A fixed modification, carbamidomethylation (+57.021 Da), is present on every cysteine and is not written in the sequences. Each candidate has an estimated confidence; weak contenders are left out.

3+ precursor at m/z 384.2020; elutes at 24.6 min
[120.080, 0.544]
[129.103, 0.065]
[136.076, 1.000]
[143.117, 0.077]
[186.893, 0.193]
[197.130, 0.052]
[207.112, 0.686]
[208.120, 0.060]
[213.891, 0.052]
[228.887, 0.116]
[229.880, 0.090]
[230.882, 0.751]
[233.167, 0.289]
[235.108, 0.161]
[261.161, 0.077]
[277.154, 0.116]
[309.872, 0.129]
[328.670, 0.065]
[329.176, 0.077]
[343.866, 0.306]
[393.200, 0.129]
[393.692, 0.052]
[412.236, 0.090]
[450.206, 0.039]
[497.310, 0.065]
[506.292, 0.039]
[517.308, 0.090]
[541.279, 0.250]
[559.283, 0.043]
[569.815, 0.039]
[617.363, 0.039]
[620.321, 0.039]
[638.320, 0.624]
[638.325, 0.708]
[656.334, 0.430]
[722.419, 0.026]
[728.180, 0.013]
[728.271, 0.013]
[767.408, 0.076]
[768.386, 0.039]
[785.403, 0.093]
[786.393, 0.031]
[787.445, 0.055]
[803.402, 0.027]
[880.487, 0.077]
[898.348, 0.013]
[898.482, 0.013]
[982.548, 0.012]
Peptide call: AYLFPESPAR
Posterior probability: 90%
Calculated mass: 1149.5819 Da | Error: +2.0 ppm | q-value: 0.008 | Residues whose order the peaks leave open: A1-Y2, E6-R10
Matched peaks: 120.080 is immonium F | 136.076 is immonium Y | 207.112 is a2 | 235.108 is b2 | 261.161 is int LF | 277.154 is int YL | 328.670 is y6^2 | 393.200 is y7-18^2 | 393.692 is y7-17^2 | 412.236 is y4-18 | 541.279 is y5-18 | 559.283 is y5 | 638.325 is y6-18 | 656.334 is y6 | 785.403 is y7-18 | 803.402 is y7 | 898.482 is y8-18

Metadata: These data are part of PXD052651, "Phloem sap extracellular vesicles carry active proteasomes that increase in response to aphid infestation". The sample is from Cucumis melo var. momordica. The sample: material: phloem sap extracellular vesicles. Digest: trypsin. The instrument in this experiment was TripleTOF 5600.